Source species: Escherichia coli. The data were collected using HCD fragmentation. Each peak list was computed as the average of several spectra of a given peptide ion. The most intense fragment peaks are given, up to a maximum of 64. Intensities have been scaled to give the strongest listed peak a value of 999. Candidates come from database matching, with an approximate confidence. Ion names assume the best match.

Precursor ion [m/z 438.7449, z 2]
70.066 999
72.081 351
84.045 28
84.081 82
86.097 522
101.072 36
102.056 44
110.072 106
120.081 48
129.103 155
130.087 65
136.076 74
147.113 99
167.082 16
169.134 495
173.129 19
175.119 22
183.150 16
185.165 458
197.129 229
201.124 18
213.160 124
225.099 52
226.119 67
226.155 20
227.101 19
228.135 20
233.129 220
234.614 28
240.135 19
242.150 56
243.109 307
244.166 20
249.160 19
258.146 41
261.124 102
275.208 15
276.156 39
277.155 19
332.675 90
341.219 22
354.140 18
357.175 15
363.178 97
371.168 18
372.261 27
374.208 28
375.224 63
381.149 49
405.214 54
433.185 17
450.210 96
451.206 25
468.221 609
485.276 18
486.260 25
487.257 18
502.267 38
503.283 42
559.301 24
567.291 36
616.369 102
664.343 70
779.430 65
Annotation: 147.11 -> y1 | 276.16 -> y2 | 375.22 -> y3 | 503.28 -> y4 | 616.37 -> y5 | 779.43 -> y6 | 261.12 -> b2 | 374.21 -> b3 | 502.27 -> b4 | 129.10 -> y1-H2O | 130.09 -> y1-NH3 | 258.15 -> y2-H2O | 485.28 -> y4-H2O | 486.26 -> y4-NH3 | 233.13 -> a2 | 228.14 -> internal QV | 242.15 -> internal IQ | 249.16 -> internal YI-CO | 277.16 -> internal YI | 341.22 -> internal IQV | 357.18 -> internal QVE | 405.21 -> internal YIQ | 70.07 -> immonium P | 72.08 -> immonium V | 84.05 -> immonium E-H2O | 84.08 -> immonium K-NH3 | 86.10 -> immonium L/I | 101.07 -> immonium Q | 102.06 -> immonium E | 136.08 -> immonium Y
ID: PYIQVEK
Chance of being right: 0.99
Mods: none
Chemical formula: C41H65N9O12
Calculated mass: 875.4753 Da
Intensity explained: 51%
Backbone bonds with an ion: 6 of 6
Order taken from the database: none